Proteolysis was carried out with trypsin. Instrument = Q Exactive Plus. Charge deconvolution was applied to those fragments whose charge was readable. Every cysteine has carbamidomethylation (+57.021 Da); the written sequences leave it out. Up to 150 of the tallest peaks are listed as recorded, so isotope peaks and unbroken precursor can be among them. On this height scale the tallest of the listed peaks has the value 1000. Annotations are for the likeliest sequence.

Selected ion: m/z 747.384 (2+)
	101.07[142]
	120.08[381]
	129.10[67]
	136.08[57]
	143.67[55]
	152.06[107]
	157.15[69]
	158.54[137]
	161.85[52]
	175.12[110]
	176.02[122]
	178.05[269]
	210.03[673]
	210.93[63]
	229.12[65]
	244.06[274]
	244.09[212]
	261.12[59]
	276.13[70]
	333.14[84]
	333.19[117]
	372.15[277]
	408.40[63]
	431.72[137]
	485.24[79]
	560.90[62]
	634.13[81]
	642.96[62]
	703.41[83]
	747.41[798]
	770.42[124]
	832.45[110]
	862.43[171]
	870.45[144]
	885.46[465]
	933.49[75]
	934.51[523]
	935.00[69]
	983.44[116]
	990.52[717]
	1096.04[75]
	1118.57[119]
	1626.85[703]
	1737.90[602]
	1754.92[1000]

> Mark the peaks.
175.12 -> y1, 703.41 -> y6, 832.45 -> y7, 933.49 -> y8, 990.52 -> y9, 1118.57 -> y10, 229.12 -> b2, 101.07 -> Q immonium, 120.08 -> F immonium

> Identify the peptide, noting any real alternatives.
LDFQGTESLNTLR
Estimated confidence: 99%

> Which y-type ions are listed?
y1, y6, y7, y8, y9 and y10.